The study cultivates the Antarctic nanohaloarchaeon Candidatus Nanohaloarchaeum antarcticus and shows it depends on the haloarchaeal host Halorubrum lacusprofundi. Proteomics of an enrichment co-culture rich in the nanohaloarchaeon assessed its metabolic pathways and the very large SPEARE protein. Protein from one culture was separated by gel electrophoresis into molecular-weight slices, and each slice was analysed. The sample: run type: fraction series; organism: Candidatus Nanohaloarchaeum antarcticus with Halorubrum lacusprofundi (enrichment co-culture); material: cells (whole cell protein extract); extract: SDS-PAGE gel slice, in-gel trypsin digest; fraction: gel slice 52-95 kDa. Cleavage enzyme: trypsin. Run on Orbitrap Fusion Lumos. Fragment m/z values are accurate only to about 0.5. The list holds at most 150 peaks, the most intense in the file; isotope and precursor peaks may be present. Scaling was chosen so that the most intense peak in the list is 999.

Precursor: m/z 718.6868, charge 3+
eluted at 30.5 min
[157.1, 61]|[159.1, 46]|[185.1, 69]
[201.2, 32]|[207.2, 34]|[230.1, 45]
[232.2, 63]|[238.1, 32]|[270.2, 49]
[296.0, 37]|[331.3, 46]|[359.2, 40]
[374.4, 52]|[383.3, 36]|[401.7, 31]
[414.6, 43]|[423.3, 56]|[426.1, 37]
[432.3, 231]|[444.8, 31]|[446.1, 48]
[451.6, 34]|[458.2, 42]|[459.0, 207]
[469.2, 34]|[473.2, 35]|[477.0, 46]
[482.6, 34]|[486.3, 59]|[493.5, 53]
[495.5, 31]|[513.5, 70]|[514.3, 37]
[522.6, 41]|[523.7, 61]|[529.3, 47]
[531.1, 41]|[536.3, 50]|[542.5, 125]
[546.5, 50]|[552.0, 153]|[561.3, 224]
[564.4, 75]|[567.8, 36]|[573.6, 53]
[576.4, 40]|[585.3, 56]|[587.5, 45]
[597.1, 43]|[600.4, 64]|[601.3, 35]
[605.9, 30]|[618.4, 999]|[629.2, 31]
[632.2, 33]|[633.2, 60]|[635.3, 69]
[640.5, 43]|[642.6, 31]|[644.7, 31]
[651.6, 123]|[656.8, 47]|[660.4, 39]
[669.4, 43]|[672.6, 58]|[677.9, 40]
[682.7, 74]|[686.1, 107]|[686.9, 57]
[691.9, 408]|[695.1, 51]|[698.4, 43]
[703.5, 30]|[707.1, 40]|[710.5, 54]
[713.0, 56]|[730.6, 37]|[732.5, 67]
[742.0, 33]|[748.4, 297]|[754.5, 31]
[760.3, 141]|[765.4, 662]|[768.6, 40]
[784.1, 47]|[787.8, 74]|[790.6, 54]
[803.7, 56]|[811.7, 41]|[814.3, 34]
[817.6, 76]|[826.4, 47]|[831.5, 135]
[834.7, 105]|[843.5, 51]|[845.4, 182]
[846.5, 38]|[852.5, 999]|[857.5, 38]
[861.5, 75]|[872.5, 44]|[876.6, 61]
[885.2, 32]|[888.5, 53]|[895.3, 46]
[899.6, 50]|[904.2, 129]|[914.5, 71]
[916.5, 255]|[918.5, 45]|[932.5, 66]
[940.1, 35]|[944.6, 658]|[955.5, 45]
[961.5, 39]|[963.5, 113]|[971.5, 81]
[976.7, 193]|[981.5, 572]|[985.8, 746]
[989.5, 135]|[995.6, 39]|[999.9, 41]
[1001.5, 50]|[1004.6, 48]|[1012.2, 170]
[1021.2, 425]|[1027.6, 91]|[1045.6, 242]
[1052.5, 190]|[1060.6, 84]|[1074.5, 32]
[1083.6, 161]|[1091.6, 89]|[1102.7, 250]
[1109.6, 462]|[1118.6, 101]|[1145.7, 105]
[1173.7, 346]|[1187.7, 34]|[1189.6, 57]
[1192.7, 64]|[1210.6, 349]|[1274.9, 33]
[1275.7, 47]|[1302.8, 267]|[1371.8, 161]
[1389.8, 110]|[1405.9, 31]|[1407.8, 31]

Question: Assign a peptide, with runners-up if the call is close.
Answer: IAYERDPVTGAESFGETVGR (confidence 99%)

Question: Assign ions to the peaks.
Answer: 185.1 = b2 | 232.2 = y2 | 331.3 = y3 | 432.3 = y4 | 552.0 = b10(2+) | 561.3 = y5 | 600.4 = y6-18 | 605.9 = y12(2+) | 618.4 = y6 | 748.4 = b6 | 765.4 = y7 | 845.4 = b7 | 846.5 = b7 M+1 | 852.5 = y8 | 904.2 = y17(2+) | 916.5 = a8 | 944.6 = b8 | 963.5 = y9-18 | 976.7 = y18-18(2+) | 981.5 = y9 | 985.8 = y18(2+) | 1012.2 = y19-18(2+) | 1021.2 = y19(2+) | 1027.6 = b9-18 | 1045.6 = b9 | 1052.5 = y10 | 1102.7 = b10 | 1109.6 = y11 | 1173.7 = b11 | 1210.6 = y12 | 1302.8 = b12 | 1371.8 = b13-18 | 1389.8 = b13

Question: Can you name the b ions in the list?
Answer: b2, b6, b7, b8, b9, b10, b11, b12 and b13.